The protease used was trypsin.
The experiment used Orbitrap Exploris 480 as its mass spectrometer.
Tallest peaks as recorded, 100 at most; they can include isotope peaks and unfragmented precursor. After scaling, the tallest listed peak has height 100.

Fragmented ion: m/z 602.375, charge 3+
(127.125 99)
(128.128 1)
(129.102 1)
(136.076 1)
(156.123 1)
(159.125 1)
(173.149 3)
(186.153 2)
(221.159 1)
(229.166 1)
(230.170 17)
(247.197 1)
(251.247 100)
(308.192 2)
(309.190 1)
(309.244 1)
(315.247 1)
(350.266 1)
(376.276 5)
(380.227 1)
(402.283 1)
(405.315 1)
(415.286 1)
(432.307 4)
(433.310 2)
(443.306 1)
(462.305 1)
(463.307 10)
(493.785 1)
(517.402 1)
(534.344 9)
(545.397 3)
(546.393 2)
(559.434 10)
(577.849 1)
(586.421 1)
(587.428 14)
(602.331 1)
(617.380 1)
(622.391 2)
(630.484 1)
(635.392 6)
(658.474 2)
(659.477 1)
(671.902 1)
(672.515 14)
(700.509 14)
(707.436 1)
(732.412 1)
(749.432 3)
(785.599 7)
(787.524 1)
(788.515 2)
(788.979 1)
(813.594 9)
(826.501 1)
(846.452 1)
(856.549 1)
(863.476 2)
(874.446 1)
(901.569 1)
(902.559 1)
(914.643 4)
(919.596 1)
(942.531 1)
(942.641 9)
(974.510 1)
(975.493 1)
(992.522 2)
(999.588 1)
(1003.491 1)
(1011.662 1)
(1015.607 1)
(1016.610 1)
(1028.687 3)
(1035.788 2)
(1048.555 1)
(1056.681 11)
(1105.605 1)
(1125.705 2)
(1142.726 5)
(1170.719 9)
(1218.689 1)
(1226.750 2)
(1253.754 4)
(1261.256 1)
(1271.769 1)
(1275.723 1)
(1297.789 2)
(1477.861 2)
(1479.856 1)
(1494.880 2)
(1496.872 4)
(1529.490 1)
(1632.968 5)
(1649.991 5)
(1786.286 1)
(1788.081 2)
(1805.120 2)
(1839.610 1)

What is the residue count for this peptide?
Its length is 10 residues.

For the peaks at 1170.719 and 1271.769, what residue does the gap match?
gap=101.050; residue=threonine (T); residue mass=101.048

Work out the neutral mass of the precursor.
First m/z − 1.00728, then × 3: 1804.103 Da.

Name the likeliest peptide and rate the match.
(tmt)-K(tmt)IIENNTASK(tmt)
Assignment confidence: almost certain

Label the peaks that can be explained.
tag reporter: 127.13
tag ion: 230.17
b1: 587.43
b2: 700.51
a2: 672.52
b5: 1056.68
y2: 463.31
a1: 559.43
b4: 942.64
b6: 1170.72
b3: 813.59
y3: 534.34
a3: 785.60
y4: 635.39
y1: 376.28
a6: 1142.73
a4: 914.64
b7-H2O: 1253.75
a5: 1028.69
y5: 749.43
y7: 992.52
y6: 863.48
y7-NH3: 975.49
b7: 1271.77
y8: 1105.61
y4-H2O: 617.38
y5-NH3: 732.41
y7-H2O: 974.51
y6-NH3: 846.45
y9: 1218.69
tag reporter: 128.13
b8 2+: 671.90

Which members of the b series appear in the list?
b1, b2, b3, b4, b5, b6, b7 and b8.

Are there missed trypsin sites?
1 missed: after K1.